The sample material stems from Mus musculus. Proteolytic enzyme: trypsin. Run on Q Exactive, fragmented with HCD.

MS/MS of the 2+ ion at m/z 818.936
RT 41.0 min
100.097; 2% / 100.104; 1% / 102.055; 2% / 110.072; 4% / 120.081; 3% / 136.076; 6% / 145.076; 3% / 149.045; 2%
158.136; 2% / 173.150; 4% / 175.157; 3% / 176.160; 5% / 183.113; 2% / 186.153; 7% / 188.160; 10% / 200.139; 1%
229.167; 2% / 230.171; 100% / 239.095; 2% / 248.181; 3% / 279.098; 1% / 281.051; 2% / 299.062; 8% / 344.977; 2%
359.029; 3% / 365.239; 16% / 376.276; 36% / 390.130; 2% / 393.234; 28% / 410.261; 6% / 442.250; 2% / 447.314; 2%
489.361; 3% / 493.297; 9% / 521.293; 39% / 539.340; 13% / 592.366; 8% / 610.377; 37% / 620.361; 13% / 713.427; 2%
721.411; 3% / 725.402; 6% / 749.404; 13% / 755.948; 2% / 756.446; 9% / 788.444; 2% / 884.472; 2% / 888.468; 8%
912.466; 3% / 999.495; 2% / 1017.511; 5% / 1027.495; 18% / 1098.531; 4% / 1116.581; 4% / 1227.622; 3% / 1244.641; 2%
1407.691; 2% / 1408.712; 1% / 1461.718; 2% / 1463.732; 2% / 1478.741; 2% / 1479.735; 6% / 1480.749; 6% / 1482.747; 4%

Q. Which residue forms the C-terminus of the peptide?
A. Lysine, K.

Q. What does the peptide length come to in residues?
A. The peptide is 9 residues long.

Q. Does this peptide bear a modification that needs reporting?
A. Yes, it has a TMT 6/10/11-plex tag on the N-terminus and a TMT 6/10/11-plex tag on K9.

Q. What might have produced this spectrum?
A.
1) (tmt)-YQVEYDAYK(tmt) 0.99

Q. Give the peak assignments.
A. 230.171 [intact tag]; 521.293 [b2]; 610.377 [y3]; 376.276 [y1]; 393.234 [b1]; 1027.495 [b6]; 365.239 [a1]; 539.340 [y2]; 749.404 [b4]; 620.361 [b3]; 493.297 [a2]; 592.366 [a3]; 888.468 [y5]; 725.402 [y4]; 136.076 [imm(Y)]; 1017.511 [y6]; 1116.581 [y7]; 1098.531 [b7]; 912.466 [b5]; 721.411 [a4]; 1227.622 [y8-NH3]; 884.472 [a5]; 1244.641 [y8]; 102.055 [imm(E)]; 999.495 [y6-H2O]; 279.098 [int. YD]

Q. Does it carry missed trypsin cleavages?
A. None were missed.

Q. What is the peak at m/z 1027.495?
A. m/z 1027.495 = b6; the first 6 residues (YQVEYD), charge 1+.